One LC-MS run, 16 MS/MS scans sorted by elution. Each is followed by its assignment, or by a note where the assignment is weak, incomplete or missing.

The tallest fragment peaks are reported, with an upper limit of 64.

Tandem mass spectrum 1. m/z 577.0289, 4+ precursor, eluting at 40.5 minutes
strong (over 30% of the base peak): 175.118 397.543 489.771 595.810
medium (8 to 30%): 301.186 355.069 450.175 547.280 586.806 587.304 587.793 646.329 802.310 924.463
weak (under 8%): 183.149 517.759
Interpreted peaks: [(175.12, "y1 +R"), (489.77, "y8++"), (547.28, "y9++ +D"), (595.81, "y10++ +P"), (397.54, "y10+++"), (646.33, "y11++ +T"), (802.31, "b7"), (450.18, "b8++ +P"), (586.81, "y10-H2O++"), (587.30, "y10-NH3++")]
Rank 1: MTESHDTPITPDGEARPHRR selected as M+2 - probable, 90%
Calculated mass: 2302.0873 Da | From protein: tRNA (guanine-N(7)-)-methyltransferase (trmB, Q88CS7)

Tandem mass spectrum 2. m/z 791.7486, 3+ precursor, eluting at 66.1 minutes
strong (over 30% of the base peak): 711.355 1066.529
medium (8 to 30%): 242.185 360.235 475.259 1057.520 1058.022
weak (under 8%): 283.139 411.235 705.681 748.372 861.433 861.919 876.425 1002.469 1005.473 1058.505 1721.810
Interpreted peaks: [(360.24, "y3 +GRK"), (475.26, "y4 +N(+0.98)"), (748.37, "y6 +C(+57.02)L"), (876.43, "y7 +Q"), (1005.47, "y8 +E"), (1721.81, "y14"), (1066.53, "y18++"), (711.36, "y18+++"), (242.19, "b2 +LK"), (1057.52, "y18-H2O++"), (1058.02, "y18-NH3++"), (283.14, "int PGQ"), (411.24, "int KPGQ")]
Rank 1: LKPGQKPQQTYVEQC(+57.02)LN(+0.98)GRK - probable, 90%
Calculated mass: 2372.2271 Da | Mass error: -1.3 ppm | From protein: Pyruvate dehydrogenase E1 component (aceE, Q88QZ5)

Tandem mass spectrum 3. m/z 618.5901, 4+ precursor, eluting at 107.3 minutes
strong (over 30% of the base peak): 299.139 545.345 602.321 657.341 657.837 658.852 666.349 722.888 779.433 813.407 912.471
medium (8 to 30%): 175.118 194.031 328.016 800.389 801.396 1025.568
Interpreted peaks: [(175.12, "y1 +R"), (602.32, "y12++"), (666.35, "y13++ +Q"), (722.89, "y14++ +I"), (779.43, "y15++ +L"), (813.41, "b8"), (912.47, "b9 +V"), (1025.57, "b10 +L"), (657.34, "y13-H2O++"), (657.84, "y13-NH3++")]
Rank 1: KVAPTDSNVLIQGESGTGKELVAR selected as M+2 - probable, 90%
Calculated mass: 2468.3235 Da | From protein: Alginate biosynthesis transcriptional regulatory protein AlgB (PP_4696, Q88DX2)

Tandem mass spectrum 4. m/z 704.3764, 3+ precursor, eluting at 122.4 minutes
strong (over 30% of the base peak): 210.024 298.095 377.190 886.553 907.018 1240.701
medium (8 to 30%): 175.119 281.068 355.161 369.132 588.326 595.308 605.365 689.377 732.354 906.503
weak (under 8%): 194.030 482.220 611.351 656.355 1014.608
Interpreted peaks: [(175.12, "y1 +R"), (886.55, "y8"), (1014.61, "y9 +Q"), (1240.70, "y11 +PE"), (689.38, "y12++ +H"), (906.50, "y16++"), (298.10, "b2 +C(+57.02)H"), (369.13, "b3 +A"), (482.22, "b4 +I"), (595.31, "b5 +I"), (732.35, "b6 +H"), (355.16, "int PEQ")]
Rank 1: C(+57.02)HAIIHHPEQPIALFVAR selected as M+2 - secure, 99%
Calculated mass: 2108.1102 Da | From protein: DUF1513 domain-containing protein (PP_0908, Q88PE2)

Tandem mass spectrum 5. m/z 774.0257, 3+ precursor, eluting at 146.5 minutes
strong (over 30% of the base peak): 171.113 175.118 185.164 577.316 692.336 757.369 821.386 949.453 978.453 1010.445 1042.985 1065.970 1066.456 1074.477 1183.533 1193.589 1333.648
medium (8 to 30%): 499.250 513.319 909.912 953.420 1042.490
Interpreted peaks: [(175.12, "y1 +R"), (577.32, "y5"), (692.34, "y6 +D"), (821.39, "y7 +E"), (949.45, "y8 +Q"), (909.91, "y14++"), (953.42, "y15++ +S"), (1010.45, "y16++ +N"), (1074.48, "y17++ +Q"), (171.11, "b2 +AV"), (1183.53, "b10"), (978.45, "y16-CH4SO++"), (1065.97, "y17-NH3++")]
Rank 1: AVQNSWRPDEWQEDAALM(+15.99)R selected as M+2 - secure, 99%
Calculated mass: 2317.0546 Da | From protein: Phosphoribosylformylglycinamidine synthase (purL, Q88P16)

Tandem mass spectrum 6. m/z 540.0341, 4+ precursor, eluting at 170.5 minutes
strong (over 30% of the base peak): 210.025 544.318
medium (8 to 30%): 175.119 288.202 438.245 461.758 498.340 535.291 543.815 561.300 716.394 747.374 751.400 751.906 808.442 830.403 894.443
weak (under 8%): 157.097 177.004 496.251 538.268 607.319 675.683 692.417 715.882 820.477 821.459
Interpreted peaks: [(175.12, "y1 +R"), (288.20, "y2 +L"), (498.34, "y4 +PL"), (692.42, "y6 +GH"), (821.46, "y7 +E"), (461.76, "y8++ +T"), (535.29, "y9++ +F"), (607.32, "y11++ +GS"), (830.40, "b7")]
Rank 1: VKIC(+57.02)VDDLGSFTEGHPLLR selected as M+1 - secure, 99%
Calculated mass: 2155.1096 Da | From protein: Helicase HerA central domain-containing protein (PP_4448, Q88EL4)

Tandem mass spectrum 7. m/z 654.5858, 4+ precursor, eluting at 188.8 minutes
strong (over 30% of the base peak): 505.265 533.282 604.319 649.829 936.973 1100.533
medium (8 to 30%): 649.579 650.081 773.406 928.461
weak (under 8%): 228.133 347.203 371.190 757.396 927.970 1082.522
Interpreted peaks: [(347.20, "y3 +TAR"), (533.28, "y4 +W"), (604.32, "y5 +A"), (371.19, "y6++ +H"), (757.40, "y12++"), (505.27, "y12+++"), (1100.53, "b9"), (936.97, "b15++"), (1082.52, "b9-H2O"), (927.97, "b15-H2O++"), (928.46, "b15-NH3++"), (649.58, "p-H2O++++"), (649.83, "p-NH3++++"), (650.08, "p-NH3++++ M+1")]
Rank 1: EPNRELFVDWRPYLGHAWTAR selected as M+2 - probable, 90%
Calculated mass: 2612.3037 Da | From protein: 2-oxoglutarate dehydrogenase E1 component (sucA, Q88FA9)

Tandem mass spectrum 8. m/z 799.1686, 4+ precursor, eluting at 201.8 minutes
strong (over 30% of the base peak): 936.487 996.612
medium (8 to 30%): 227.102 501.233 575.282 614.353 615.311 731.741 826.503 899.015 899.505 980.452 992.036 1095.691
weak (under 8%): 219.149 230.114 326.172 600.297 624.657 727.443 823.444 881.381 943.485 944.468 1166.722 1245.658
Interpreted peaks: [(1245.66, "y11"), (823.44, "y15++"), (936.49, "y17++ +PE"), (624.66, "y17+++"), (575.28, "b5"), (943.49, "b9"), (219.15, "a2")]
Rank 1: FVNDVPTGIYTIPEISSIGKNEQELTQAK selected as M+2 - uncertain, 60%

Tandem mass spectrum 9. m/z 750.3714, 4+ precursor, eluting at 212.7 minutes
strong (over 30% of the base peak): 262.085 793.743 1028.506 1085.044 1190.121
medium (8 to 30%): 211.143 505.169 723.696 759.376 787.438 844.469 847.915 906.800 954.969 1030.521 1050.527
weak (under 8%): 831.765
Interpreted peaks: [(759.38, "y9"), (1030.52, "y11 +RD"), (847.92, "y17++"), (954.97, "y19++ +DV"), (1028.51, "y20++ +F"), (1085.04, "y21++ +I"), (723.70, "y21+++"), (1190.12, "y23++ +PI"), (793.74, "y23+++"), (262.09, "b2 +TC(+57.02)"), (505.17, "b4 +QD"), (211.14, "int LP")]
Rank 1: TC(+57.02)QDLPIIFDVTHALQNRDPSGAASGGR selected as M+2 - probable, 90%
Calculated mass: 2995.4570 Da | From protein: 2-dehydro-3-deoxyphosphooctonate aldolase 2 (kdsA2, Q88LX0)

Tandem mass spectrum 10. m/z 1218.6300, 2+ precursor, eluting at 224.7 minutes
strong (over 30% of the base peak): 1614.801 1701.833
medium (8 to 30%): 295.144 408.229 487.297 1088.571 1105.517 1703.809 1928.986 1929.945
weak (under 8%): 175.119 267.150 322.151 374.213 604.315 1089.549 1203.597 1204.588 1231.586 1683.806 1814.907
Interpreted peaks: [(175.12, "y1 +R"), (374.21, "y3 +AQ"), (487.30, "y4 +L"), (1088.57, "y10"), (1203.60, "y11 +D"), (1614.80, "y15"), (1701.83, "y16 +S"), (1814.91, "y17 +L"), (1928.99, "y18 +N"), (295.14, "b2 +FF"), (408.23, "b3 +I"), (1683.81, "y16-H2O"), (604.32, "b5-NH3"), (1703.81, "b16-NH3"), (267.15, "a2")]
Rank 1: FFIVNLSPNSLDTGNTLDLAQR selected as M+1 - probable, 95%; else FFIVN(+0.98)LSPNSLDTGNTLDLAQR - outside chance, 5%
The 1 Da shift has two readings: isotope or deamidation.
Calculated mass: 2434.2492 Da | From protein: DUF4297 domain-containing protein (PP_4447, Q88EL5)

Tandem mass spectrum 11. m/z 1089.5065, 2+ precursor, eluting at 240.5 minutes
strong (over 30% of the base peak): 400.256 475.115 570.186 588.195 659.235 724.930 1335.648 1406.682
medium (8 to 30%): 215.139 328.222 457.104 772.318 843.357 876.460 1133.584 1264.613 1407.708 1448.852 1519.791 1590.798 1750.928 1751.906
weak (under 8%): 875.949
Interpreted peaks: [(400.26, "y4"), (1133.58, "y10"), (1264.61, "y11 +M"), (1335.65, "y12 +A"), (1406.68, "y13 +A"), (1519.79, "y14 +L"), (1590.80, "y15 +A"), (475.12, "b4"), (588.20, "b5 +I"), (659.24, "b6 +A"), (772.32, "b7 +L"), (843.36, "b8 +A"), (457.10, "b4-H2O"), (570.19, "b5-H2O")]
Rank 1: C(+39.99)DESIALAAMYTANHFPGVK - outside chance, 35%

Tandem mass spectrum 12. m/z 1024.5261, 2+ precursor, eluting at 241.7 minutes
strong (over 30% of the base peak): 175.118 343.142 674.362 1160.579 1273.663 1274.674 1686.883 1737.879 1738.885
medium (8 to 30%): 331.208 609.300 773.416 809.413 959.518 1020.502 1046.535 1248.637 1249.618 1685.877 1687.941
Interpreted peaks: [(175.12, "y1 +R"), (674.36, "y6"), (773.42, "y7 +V"), (959.52, "y8 +W"), (1046.54, "y9 +S"), (1160.58, "y10 +N"), (1273.66, "y11 +L"), (1685.88, "y15"), (343.14, "b3-H2O"), (1274.67, "y11 M+1"), (1686.88, "y15 M+1")]
Rank 1: ISC(+57.02)PTTLLNSWVGPMLTR selected as M+2 - probable, 85%
Calculated mass: 2045.0438 Da | From protein: Transcriptional regulator, LysR family (PP_5249, Q88CD2)

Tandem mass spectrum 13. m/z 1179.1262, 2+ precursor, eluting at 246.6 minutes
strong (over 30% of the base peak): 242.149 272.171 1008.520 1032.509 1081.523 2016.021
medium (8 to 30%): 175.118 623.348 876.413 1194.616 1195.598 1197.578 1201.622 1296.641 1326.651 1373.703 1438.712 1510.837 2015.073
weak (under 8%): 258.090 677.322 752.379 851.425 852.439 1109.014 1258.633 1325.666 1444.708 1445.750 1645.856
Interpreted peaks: [(175.12, "y1 +R"), (677.32, "y6"), (876.41, "y8 +QA"), (1032.51, "y10 +GV"), (1373.70, "y13 +DLL"), (242.15, "b3 +GAL")]
Rank 1: GALVPC(+57.02)LSLADLLGVQAGSTEQR selected as M+2 - probable, 90%
Calculated mass: 2354.2264 Da | From protein: Chemotaxis protein CheW (PP_1491, Q88MS7)

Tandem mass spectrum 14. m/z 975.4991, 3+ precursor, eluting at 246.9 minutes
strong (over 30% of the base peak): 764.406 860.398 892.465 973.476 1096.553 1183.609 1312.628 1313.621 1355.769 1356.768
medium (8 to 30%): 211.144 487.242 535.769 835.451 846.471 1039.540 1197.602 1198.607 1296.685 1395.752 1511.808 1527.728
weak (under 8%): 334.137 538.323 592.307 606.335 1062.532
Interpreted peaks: [(606.34, "y5"), (764.41, "y7 +SA"), (835.45, "y8 +A"), (892.47, "y9 +G"), (1039.54, "y10 +F"), (1096.55, "y11 +G"), (1197.60, "y12 +T"), (1312.63, "y13 +D"), (860.40, "b7"), (973.48, "b8 +L"), (487.24, "b8++"), (535.77, "b9++ +P"), (1183.61, "b10 +L"), (592.31, "b10++"), (1296.69, "b11 +L"), (1395.75, "b12 +V"), (211.14, "int LP"), (538.32, "int PLLVD"), (1198.61, "y12 M+1"), (1313.62, "y13 M+1")]
Rank 1: RITDVC(+57.02)DLPLLVDVDTGFGASAFNVAR selected as M+3 - secure, 99%
Calculated mass: 2920.4753 Da | From protein: 2-methylisocitrate lyase (prpB, Q88KF6)

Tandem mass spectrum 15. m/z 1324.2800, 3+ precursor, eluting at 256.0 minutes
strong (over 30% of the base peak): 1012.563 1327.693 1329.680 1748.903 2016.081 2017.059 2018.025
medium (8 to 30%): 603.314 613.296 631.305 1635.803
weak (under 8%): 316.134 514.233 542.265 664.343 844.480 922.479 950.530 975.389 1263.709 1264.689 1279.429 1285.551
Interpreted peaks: [(844.48, "y8"), (1012.56, "y10 +PA"), (1327.69, "y13 +PAM(+15.99)"), (664.34, "y13++"), (1285.55, "b10"), (316.13, "int PAM(+15.99)")]
Rank 1: MTEEQQDIFYYITVMNESYQQPAM(+15.99)PAGVEEGIIK selected as M+2 - uncertain, 50%; else MTEEQQDIFYYITVMN(+0.98)ESYQQPAM(+15.99)PAGVEEGIIK selected as M+1 - outside chance, 5%
The 1 Da shift has two readings: isotope or deamidation.

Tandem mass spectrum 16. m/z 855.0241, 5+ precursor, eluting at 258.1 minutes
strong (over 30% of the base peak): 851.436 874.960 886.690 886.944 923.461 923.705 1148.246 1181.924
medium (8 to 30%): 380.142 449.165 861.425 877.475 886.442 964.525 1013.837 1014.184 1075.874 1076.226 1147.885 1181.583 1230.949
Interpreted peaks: [(851.44, "y7"), (964.53, "y8 +I"), (874.96, "y16++"), (1013.84, "y28+++"), (1075.87, "y30+++ +SV"), (1147.89, "y32+++ +SE"), (1181.58, "y33+++ +T"), (380.14, "b3 +SEY"), (449.17, "b4-H2O"), (1181.92, "y33+++ M+1")]
Rank 1: SEYSLFTSESVSEGHPDKIADQISDAVLDAIIAQDKYAR selected as M+2 - uncertain, 60%

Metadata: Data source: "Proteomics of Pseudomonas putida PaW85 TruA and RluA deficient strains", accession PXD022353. Species: Pseudomonas putida KT2440. Sample details: strain: PaW85 (KT2440 isogenic); material: whole cells; genotype: wild type; medium: M9 glucose + casamino acids; time: mid-log phase. Digestion enzyme: trypsin. Spectra from LTQ Orbitrap XL.